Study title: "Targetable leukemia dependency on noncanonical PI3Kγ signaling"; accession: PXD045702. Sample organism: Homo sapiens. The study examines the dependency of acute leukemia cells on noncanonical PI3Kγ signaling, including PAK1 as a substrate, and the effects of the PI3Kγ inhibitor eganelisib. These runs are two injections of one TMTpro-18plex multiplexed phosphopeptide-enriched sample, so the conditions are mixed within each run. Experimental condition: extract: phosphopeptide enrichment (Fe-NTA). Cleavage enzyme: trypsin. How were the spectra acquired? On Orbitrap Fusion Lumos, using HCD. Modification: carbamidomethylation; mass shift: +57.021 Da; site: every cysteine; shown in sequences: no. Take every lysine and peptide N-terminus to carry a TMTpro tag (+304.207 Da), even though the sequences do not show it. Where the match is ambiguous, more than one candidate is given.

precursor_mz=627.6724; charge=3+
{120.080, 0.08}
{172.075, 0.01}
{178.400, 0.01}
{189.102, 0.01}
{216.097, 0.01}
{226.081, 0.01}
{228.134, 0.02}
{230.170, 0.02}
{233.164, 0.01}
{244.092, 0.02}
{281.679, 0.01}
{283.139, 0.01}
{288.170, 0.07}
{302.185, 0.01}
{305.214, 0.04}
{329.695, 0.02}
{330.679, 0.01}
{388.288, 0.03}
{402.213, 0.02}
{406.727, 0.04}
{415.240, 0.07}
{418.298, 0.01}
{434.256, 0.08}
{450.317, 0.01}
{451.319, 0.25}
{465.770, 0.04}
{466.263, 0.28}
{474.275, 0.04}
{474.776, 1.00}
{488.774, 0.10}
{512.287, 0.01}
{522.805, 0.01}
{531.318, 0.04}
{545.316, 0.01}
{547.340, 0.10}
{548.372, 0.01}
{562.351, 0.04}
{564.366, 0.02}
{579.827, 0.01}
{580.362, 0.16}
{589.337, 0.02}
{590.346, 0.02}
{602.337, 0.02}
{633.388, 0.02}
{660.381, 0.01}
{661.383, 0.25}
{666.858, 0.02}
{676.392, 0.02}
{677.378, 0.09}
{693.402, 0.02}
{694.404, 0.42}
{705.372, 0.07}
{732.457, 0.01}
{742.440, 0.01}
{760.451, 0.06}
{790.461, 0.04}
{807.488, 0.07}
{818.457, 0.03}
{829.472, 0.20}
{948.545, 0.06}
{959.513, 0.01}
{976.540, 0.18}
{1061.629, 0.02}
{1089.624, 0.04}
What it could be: {"ELNVS[Phospho]FINEK": "99%"}
Elemental formula: C69[13C]14H136N15[15N]4O27P
Precursor error: +0.6 ppm
Observed mass: 1879.995 Da
Explained peaks:
- 120.080: immonium F
- 216.097: int(NE-CO)
- 226.081: int(NE-H2O)
- 228.134: int(LN)
- 244.092: int(NE)
- 281.679: y2-H2O++
- 305.214: tag ion
- 434.256: b1
- 451.319: y1
- 512.287: y6-H3PO4++
- 547.340: b2
- 562.351: y2-H2O
- 580.362: y2
- 633.388: a3
- 661.383: b3
- 676.392: y3-H2O
- 677.378: y3-NH3
- 694.404: y3
- 732.457: a4
- 742.440: b4-H2O
- 760.451: b4
- 790.461: y4-NH3
- 807.488: y4
- 829.472: b5-H3PO4
- 976.540: b6-H3PO4
- 1089.624: b7-H3PO4